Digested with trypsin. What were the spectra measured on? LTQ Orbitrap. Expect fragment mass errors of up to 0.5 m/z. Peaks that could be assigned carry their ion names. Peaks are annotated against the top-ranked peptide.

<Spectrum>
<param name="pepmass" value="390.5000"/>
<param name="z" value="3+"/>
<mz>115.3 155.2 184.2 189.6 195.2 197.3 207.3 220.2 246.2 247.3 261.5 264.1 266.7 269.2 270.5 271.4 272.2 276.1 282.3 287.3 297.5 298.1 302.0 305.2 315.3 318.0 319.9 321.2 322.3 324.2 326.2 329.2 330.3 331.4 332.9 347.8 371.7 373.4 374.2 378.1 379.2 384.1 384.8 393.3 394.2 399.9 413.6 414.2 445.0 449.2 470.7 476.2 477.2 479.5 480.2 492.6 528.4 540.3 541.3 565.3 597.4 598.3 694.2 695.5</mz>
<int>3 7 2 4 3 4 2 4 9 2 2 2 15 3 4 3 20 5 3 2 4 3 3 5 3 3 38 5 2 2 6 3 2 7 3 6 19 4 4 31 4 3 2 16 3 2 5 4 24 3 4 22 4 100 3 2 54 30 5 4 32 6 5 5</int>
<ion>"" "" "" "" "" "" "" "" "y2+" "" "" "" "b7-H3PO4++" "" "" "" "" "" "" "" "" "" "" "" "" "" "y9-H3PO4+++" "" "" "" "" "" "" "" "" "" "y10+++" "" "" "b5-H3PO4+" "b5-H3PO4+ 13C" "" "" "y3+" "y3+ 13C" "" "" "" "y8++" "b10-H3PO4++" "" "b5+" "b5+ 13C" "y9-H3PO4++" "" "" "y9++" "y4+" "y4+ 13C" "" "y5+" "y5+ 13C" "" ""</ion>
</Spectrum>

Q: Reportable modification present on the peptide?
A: Yes. Modification(s): phosphorylation on S3.

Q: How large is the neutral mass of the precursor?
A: 1168.478 Da, the result of (m/z minus 1.00728) times 3.

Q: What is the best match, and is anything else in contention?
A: GGS[Phospho]GHPGFFAR, 99%